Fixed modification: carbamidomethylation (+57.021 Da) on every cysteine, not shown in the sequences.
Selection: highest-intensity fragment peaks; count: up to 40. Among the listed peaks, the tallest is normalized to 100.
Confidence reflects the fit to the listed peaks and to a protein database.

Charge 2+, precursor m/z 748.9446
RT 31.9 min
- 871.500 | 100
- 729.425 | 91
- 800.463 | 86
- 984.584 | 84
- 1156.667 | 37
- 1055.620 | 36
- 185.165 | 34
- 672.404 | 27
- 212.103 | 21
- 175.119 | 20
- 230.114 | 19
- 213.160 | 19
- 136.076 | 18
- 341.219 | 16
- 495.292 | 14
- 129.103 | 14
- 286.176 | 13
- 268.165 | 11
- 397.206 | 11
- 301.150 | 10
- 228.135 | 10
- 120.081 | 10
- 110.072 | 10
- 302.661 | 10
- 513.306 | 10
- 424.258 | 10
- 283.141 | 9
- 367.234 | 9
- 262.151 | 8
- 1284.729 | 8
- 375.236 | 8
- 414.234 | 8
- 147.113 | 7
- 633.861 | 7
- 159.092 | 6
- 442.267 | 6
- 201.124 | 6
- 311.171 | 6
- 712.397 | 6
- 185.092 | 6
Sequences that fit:
1. LVQTALAAGPTVLSR (secure, 99%)
Elemental formula: C66H117N19O20
Precursor error: +1.6 ppm
Intensity explained: 87%
From protein: Glutathione synthetase (EmuJ_000700600, A0A068YBB2)
Observed mass: 1495.875 Da
Residues the ladder does not order: L1-V2, P10-V12
Explained peaks:
175.119 y1
185.165 a2
201.124 internal TV
212.103 internal QT-H2O
213.160 b2
228.135 internal VQ
230.114 internal QT
262.151 y2
268.165 internal TAL-H2O
283.141 internal QTA-H2O
286.176 internal TAL
301.150 internal QTA
341.219 b3
375.236 y3
414.234 internal QTAL
424.258 b4-H2O
442.267 b4
495.292 b5-H2O
513.306 b5
633.861 y13-H2O++
672.404 y6
712.397 y7-NH3
729.425 y7
800.463 y8
871.500 y9
984.584 y10
1055.620 y11
1156.667 y12
1284.729 y13

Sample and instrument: organism=Echinococcus multilocularis. The enzyme used for digestion was trypsin. For these spectra the fragmentation method was HCD.